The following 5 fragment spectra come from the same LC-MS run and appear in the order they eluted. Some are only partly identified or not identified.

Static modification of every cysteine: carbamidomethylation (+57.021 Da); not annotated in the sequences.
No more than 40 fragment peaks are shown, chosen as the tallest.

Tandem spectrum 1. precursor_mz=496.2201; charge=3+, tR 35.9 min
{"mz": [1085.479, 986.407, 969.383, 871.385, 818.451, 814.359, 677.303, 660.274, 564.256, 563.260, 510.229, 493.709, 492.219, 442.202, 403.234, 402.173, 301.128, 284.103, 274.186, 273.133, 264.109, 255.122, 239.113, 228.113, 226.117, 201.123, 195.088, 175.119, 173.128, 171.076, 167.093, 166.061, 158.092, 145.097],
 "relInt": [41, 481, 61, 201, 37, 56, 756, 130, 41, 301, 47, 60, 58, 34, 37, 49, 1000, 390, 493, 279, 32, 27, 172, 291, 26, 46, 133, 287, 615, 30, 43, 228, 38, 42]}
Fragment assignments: -
Sequence: none found

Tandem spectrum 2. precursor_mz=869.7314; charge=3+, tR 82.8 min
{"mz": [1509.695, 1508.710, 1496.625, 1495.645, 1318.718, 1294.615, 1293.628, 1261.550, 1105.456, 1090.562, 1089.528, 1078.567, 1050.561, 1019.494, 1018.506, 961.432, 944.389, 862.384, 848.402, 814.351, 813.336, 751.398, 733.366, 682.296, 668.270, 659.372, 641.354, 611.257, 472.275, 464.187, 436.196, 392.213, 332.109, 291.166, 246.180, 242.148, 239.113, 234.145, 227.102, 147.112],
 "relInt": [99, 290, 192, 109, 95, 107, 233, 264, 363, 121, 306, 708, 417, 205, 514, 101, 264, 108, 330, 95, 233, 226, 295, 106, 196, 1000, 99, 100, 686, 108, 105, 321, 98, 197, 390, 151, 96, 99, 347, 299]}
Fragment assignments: -
Sequence: no reliable match

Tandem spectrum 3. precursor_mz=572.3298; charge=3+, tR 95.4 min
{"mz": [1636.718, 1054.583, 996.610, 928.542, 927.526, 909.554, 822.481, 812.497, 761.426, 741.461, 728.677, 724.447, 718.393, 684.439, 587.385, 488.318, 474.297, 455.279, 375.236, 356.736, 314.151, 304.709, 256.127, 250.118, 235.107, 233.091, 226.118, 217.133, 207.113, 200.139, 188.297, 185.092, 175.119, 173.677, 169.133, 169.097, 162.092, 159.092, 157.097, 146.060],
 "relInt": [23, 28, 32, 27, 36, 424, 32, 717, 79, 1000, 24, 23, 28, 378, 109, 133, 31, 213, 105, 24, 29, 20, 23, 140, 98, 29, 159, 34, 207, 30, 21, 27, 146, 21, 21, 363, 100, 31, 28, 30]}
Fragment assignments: -
Sequence: unassigned

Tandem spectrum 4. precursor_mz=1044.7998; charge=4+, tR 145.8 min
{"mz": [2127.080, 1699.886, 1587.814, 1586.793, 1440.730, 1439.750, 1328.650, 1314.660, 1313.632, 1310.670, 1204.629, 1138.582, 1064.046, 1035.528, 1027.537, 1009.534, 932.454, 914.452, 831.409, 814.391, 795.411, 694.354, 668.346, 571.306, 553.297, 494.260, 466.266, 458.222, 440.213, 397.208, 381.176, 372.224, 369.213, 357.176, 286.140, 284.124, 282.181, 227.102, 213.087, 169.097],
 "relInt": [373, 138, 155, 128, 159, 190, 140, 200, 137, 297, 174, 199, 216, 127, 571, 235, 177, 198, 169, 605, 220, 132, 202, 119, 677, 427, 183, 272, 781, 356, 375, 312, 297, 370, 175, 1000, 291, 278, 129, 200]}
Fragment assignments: -
Sequence: no reliable match

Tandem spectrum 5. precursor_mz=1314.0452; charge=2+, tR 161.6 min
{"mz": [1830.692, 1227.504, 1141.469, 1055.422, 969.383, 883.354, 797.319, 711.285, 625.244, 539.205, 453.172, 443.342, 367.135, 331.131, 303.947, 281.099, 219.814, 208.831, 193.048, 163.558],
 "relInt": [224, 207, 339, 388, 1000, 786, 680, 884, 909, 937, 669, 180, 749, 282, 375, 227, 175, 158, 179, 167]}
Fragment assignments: -
Sequence: unidentified

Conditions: Source organism: Homo sapiens. The study asks how loss of the E3 ubiquitin ligase TRAF7, mutated in meningioma, rewires the proteome of primary meningeal cells. These shotgun proteome runs likely compare TRAF7 knockdown (shTRAF7) with GFP control knockdown (shGFP), in triplicate. Peptides were produced with trypsin as the protease. Run on Q Exactive HF.